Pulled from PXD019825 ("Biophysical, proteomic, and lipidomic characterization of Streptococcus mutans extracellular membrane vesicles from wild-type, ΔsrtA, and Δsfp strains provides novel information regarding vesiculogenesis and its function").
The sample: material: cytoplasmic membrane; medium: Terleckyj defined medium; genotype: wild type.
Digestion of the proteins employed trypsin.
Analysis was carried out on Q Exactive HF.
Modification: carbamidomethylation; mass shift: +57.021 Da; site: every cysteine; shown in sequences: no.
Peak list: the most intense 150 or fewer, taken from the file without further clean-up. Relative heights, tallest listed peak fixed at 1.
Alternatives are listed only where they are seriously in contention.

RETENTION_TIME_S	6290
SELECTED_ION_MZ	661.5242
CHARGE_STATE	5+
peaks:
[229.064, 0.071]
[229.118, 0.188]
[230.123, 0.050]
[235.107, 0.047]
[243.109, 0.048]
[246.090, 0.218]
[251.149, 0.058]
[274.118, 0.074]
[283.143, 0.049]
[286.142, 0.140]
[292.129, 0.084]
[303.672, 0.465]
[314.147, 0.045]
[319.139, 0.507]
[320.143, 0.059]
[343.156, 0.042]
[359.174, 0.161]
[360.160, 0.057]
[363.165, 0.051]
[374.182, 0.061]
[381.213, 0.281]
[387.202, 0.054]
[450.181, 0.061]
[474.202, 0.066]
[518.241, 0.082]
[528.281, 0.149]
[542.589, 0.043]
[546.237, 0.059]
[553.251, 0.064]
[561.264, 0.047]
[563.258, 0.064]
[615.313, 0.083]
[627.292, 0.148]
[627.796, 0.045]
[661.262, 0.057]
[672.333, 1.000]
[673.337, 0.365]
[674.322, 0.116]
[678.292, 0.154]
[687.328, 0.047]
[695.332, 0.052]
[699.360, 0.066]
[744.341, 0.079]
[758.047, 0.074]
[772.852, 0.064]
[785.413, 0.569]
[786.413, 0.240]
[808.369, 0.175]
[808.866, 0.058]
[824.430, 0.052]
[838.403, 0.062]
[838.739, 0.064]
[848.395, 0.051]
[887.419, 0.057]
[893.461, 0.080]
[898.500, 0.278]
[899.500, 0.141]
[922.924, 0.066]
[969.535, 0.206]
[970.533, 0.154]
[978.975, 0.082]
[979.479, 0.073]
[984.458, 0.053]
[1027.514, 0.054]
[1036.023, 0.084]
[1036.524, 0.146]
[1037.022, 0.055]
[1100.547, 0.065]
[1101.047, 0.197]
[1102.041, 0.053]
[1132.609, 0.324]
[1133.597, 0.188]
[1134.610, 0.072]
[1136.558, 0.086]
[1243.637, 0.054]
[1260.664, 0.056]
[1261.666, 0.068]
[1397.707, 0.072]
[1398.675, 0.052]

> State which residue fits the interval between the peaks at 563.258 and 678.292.
It works out to 115.034, which fits aspartate (D) (residue mass 115.027).

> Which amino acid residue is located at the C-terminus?
Lysine, symbol K.

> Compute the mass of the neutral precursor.
3302.585 Da, which is the difference m/z − 1.00728 multiplied by 5.

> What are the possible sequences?
* GFNMLDLGANAENTAHHLHQYAILGSFYAK, secure

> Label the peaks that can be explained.
381.213: y3+; 528.281: y4+; 615.313: y5+; 672.333: y6+; 785.413: y7+; 898.500: y8+; 969.535: y9+; 1132.609: y10+; 1260.664: y11+; 1397.707: y12+; 699.360: y12++; 824.430: y14++; 1036.023: y18++; 1100.547: y19++; 838.403: y23+++; 319.139: b3+; 450.181: b4+; 563.258: b5+; 678.292: b6+; 848.395: b8+; 1243.637: y11-NH3+; 1027.514: y18-NH3++; 546.237: b5-NH3+; 229.118: internal-LD; 235.107: internal-YA; 243.109: internal-GAN; 246.090: internal-NM; 251.149: internal-HL; 286.142: internal-DLG; 292.129: internal-QY; 314.147: internal-GANA; 359.174: internal-NML; 360.160: internal-MLD; 363.165: internal-QYA; 474.202: internal-NMLD; 230.123: internal-LD M+1; 320.143: b3+ M+1; 673.337: y6+ M+1; 786.413: y7+ M+1; 838.739: y23+++ M+1; 899.500: y8+ M+1; 970.533: y9+ M+1; 1036.524: y18++ M+1; 1037.022: y18++ M+2; 1261.666: y11+ M+1

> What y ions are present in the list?
y3, y4, y5, y6, y7, y8, y9, y10, y11, y12, y14, y18, y19 and y23.